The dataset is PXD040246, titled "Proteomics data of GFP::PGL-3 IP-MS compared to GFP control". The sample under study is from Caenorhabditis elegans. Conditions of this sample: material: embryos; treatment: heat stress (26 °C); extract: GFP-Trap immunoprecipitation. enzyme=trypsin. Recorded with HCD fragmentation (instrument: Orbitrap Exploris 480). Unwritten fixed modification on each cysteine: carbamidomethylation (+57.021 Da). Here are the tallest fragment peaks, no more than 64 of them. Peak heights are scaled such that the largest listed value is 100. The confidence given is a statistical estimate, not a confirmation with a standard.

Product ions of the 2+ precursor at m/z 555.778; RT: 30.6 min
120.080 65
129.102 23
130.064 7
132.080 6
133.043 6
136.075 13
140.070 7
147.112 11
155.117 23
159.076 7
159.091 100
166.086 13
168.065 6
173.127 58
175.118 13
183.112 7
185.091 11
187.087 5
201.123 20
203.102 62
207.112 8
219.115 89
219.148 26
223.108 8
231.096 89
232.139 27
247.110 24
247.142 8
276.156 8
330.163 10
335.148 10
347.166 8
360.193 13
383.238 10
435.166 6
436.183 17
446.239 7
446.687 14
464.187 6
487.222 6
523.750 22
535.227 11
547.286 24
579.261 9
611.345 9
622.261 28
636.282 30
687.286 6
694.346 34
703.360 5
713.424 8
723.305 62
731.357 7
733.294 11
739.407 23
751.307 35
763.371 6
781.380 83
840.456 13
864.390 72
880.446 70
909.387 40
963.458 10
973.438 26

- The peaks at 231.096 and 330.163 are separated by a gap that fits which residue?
  With a residue mass of 99.068, valine (V) matches the gap of 99.067.

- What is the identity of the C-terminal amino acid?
  R (arginine).

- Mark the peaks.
  175.118 y1; 232.139 y2; 347.166 y3; 446.239 y4; 547.286 y5; 694.346 y6; 781.380 y7; 880.446 y8; 231.096 b2; 330.163 b3; 763.371 y7-H2O; 203.102 a2; 120.080 imm F

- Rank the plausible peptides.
  TEVSFTVDGR
Chance of being right: 90%

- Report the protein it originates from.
  Dynein axonemal light chain 1 (ccep-97, O16366), residues 440 to 449.